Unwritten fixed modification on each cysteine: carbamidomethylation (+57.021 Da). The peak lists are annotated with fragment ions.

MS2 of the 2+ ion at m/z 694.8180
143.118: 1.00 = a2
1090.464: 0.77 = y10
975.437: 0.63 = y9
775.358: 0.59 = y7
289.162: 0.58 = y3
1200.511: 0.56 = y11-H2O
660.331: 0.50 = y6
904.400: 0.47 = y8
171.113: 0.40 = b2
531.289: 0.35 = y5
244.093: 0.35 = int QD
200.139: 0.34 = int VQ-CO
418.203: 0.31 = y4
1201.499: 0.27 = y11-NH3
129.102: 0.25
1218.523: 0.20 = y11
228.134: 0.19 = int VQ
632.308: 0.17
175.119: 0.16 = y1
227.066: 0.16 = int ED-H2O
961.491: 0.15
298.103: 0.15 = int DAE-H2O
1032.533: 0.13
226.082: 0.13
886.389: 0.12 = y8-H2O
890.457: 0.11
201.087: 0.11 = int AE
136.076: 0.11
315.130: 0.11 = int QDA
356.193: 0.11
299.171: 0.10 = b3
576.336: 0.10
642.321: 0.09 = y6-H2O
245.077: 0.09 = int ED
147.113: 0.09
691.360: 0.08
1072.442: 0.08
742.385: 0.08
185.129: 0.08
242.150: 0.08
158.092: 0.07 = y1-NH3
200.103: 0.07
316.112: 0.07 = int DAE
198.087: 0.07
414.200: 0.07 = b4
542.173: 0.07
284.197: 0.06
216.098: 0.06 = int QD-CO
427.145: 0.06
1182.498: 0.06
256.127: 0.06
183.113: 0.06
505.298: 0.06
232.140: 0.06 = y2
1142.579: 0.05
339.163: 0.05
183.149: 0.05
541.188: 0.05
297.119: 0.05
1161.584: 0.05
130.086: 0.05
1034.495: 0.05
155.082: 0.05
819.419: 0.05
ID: AVQDAEDELEGGR (very strong, 99%)
Modifications: none | Molecular formula: C55H89N17O25 | Calculated monoisotopic mass: 1387.6216 Da | Precursor error: -0.1 ppm | Explained intensity: 76% | Bonds covered: 11 of 12 | Precursor neutral mass: 1387.621 Da | Order taken from the database: A1-V2

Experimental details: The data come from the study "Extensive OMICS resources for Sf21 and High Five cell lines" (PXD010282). The study's record names Spodoptera frugiperda and Trichoplusia ni. The sample: strain: Sf21; material: cells; extract: tryptic peptides, high pH reversed-phase prefractionated; method: MaxQuant Andromeda peak list, HCD FTMS. Enzymatic digestion was performed using trypsin. The peak lists were processed by MaxQuant, which moves fragments of known charge to their 1+ m/z.